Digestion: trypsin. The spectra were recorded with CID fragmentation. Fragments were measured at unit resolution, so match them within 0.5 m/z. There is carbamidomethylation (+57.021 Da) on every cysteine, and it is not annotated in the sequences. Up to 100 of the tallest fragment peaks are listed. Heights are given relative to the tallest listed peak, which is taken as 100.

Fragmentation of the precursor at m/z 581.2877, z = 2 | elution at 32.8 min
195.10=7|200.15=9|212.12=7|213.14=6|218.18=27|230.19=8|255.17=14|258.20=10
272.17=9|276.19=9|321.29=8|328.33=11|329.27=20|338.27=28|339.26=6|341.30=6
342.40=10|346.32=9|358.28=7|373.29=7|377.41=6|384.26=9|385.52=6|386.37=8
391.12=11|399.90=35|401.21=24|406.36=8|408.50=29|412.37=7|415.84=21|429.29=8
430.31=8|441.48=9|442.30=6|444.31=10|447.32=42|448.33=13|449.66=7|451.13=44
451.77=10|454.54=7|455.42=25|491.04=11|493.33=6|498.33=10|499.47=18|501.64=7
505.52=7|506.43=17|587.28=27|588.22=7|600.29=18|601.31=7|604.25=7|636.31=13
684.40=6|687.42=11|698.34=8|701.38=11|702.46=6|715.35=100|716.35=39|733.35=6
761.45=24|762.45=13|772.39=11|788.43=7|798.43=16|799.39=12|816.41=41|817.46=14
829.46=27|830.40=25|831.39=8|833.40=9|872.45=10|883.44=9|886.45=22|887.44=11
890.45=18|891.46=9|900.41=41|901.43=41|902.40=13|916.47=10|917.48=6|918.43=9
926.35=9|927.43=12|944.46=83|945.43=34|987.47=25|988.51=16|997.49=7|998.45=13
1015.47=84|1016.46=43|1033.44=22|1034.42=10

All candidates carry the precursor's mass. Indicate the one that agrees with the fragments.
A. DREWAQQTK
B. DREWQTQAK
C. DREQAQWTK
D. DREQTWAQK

DREWQTQAK, listed as B. Matched b and y ions stand at 7 for A, 14 for B, 6 for C and 10 for D.

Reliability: 99%
Fragment annotation:
715.35 b5
1015.47 b8
944.46 b7
1016.46 b8 13C
447.32 y4
816.41 b6
716.35 b5 13C
945.43 b7 13C
587.28 b4
218.18 y2
401.21 b3
761.45 y6
890.45 y7
798.43 b6-18
817.46 b6 13C
255.17 b2-17
448.33 y4 13C
762.45 y6 13C
998.45 b8-17
927.43 b7-17
872.45 y7-18
926.35 b7-18
891.46 y7 13C
272.17 b2
200.15 y2-18
384.26 b3-17
346.32 y3
698.34 b5-17
429.29 y4-18
373.29 a3
588.22 b4 13C
997.49 b8-18
788.43 a6